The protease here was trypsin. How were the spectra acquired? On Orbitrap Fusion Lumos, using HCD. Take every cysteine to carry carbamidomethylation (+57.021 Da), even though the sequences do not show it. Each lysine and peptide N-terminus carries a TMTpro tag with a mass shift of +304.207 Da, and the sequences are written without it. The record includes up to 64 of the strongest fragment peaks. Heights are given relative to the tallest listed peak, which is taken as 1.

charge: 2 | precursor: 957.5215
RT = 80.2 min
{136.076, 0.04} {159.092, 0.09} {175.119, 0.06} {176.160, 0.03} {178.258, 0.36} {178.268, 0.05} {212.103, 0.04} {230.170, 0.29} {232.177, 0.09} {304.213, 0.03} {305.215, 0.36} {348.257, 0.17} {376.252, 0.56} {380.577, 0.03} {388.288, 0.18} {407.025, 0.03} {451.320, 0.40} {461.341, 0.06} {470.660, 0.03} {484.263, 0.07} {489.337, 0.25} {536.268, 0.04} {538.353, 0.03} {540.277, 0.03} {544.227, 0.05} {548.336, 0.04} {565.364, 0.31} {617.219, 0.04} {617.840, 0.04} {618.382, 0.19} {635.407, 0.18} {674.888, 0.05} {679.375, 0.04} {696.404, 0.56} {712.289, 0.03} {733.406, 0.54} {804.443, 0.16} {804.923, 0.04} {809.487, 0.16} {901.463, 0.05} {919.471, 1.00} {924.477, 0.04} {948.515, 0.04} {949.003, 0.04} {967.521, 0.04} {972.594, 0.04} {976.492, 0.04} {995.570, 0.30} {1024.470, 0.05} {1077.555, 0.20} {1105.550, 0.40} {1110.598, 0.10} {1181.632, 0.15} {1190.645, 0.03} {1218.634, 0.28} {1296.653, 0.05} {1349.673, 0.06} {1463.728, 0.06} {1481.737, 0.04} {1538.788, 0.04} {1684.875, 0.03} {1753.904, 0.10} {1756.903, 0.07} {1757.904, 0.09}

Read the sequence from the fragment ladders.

For the precursor at m/z 957.5215 in charge state 2+, the neutral mass is 1913.028 Da.

y series (read from the C-terminus; start 19.018, water plus a proton):
y1 451.320: +432.302 = K(+304.21)
y2 565.364: +114.044 = N
y3 696.404: +131.040 = M
y4 809.487: +113.083 = L/I
y5 995.570: +186.083 = W
y6 1110.598: +115.028 = D
y7 1181.632: +71.034 = A
y8 1296.653: +115.021 = D
y10 1538.788: +242.135 = tentatively E + L/I, order unknown
The whole peptide (MH+) lies 375.25 above the last y ion, matching A with the terminal +304.21

b-ion series, N-terminus onward, starting at 1.007 (a proton):
b1 376.252: +375.245 = A with the terminal +304.21
b2 489.337: +113.085 = L/I
b3 618.382: +129.045 = E
b4 733.406: +115.024 = D
b5 804.443: +71.037 = A
b6 919.471: +115.028 = D
b7 1105.550: +186.079 = W
b8 1218.634: +113.084 = L/I
b9 1349.673: +131.039 = M
b10 1463.728: +114.055 = N
The whole peptide (MH+ - H2O) lies 432.30 above the last b ion, matching K(+304.21)

The match is AIEDADWIMNK (calculated mass 1913.021 Da). Telling L from I takes more than these masses.

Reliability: confident
Peaks accounted for: 159.092 (W immonium), 305.215 (whole tag), 348.257 (a1), 376.252 (b1), 451.320 (y1), 461.341 (a2), 489.337 (b2), 548.336 (y2-NH3), 565.364 (y2), 618.382 (b3), 679.375 (y3-NH3), 696.404 (y3), 733.406 (b4), 804.443 (b5), 809.487 (y4), 901.463 (b6-H2O), 919.471 (b6), 948.515 (prec-H2O^2), 949.003 (prec-NH3^2), 995.570 (y5), 1077.555 (a7), 1105.550 (b7), 1110.598 (y6), 1181.632 (y7), 1190.645 (a8), 1218.634 (b8), 1296.653 (y8), 1349.673 (b9), 1463.728 (b10), 1538.788 (y10)